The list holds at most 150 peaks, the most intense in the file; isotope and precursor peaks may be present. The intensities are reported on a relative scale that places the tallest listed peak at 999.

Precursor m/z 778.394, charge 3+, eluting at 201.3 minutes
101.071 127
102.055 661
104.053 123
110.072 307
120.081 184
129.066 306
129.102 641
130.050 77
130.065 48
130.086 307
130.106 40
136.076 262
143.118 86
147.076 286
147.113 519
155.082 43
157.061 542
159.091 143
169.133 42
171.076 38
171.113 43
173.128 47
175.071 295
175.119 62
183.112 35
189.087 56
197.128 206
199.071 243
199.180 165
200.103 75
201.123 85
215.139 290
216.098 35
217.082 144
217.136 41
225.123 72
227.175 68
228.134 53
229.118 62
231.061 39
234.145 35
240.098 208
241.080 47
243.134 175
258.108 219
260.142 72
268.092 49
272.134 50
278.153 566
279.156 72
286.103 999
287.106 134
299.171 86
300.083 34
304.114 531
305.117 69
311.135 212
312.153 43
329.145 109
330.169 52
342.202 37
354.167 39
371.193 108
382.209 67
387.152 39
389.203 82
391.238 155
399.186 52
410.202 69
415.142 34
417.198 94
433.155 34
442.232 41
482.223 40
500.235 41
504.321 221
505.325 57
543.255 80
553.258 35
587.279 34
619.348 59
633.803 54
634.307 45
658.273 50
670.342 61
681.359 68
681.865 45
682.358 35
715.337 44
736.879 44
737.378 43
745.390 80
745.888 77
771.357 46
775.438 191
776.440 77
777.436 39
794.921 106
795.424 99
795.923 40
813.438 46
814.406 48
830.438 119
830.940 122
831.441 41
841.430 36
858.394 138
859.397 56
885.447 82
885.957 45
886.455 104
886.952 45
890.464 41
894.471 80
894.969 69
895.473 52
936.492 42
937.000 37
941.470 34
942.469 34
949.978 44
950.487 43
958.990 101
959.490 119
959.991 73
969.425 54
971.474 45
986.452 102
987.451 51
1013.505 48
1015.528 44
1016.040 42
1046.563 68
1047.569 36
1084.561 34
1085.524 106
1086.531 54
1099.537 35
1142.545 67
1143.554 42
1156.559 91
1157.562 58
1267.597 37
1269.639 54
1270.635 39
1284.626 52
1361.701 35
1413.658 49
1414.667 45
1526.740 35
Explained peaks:
101.071,Imm-Q
102.055,Imm-E
104.053,Imm-M
129.102,y1-H2O+
130.086,y1-NH3+
143.118,internal-AV-CO
147.076,a2+
147.113,y1+
157.061,b2-H2O+
171.113,internal-AV
173.128,internal-SL-CO
175.071,b2+
183.112,internal-SL-H2O
189.087,internal-SE-CO
199.071,internal-SE-H2O
199.180,internal-LL-CO
200.103,internal-QA
201.123,internal-SL
215.139,internal-EI-CO
216.098,internal-QS
217.082,internal-SE
225.123,internal-EI-H2O
227.175,internal-LL
228.134,internal-VQ
229.118,internal-LD
240.098,internal-EQ-H2O
243.134,internal-EI
258.108,internal-EQ
260.142,y2-H2O+
272.134,internal-DR
278.153,y2+
279.156,y2+ isotope
286.103,b3-H2O+
287.106,b3-H2O+ isotope
299.171,internal-QAV
304.114,b3+
305.117,b3+ isotope
311.135,internal-EQA-H2O
312.153,internal-SEI-H2O
329.145,internal-EQA
330.169,internal-SEI
342.202,internal-DLL
371.193,internal-IEQ
387.152,internal-N[Deamidated]GVD
389.203,a4+
391.238,y3+
399.186,b4-H2O+
417.198,b4+
442.232,internal-IEQA
500.235,internal-EIEQ
504.321,y4+
505.325,y4+ isotope
619.348,y5+
681.359,y12++
681.865,y12++ isotope
736.879,y13-NH3++
737.378,y13-NH3++ isotope
745.390,y13++
745.888,y13++ isotope
771.357,b14-NH3++
775.438,y7+
776.440,y7+ isotope
794.921,y14++
795.424,y14++ isotope
795.923,y14++ 2nd isotope
830.438,y15++
830.940,y15++ isotope
831.441,y15++ 2nd isotope
890.464,y8+
894.471,y16++
894.969,y16++ isotope
895.473,y16++ 2nd isotope
949.978,y17-H2O++
950.487,y17-H2O++ isotope
958.990,y17++
959.490,y17++ isotope
959.991,y17++ 2nd isotope
1015.528,y18++
1046.563,y9+
1047.569,y9+ isotope
1085.524,b20-NH3++
1361.701,y12+
Sequences that fit:
1. SSEIEQAVQSLDRN[Deamidated]GVDLLMK (almost certain, 99%)
PTMs: deamidation on N14
Chemical formula: C97H165N27O37S
Theoretical neutral mass: 2332.1580 Da
Bond coverage: 16 of 20
Protein: Actin-related protein 2/3 complex subunit 5-like protein (ARPC5L, Q9BPX5)
Protein positions: 90-110
Neutral mass: 2332.160 Da

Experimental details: The sample was prepared from Homo sapiens. Recorded for this sample: material: peripheral blood mononuclear cells; treatment: untreated control; extract: nuclear proteins; method: Q Exactive LC-MS/MS. Digest: trypsin. Fragmentation method: HCD.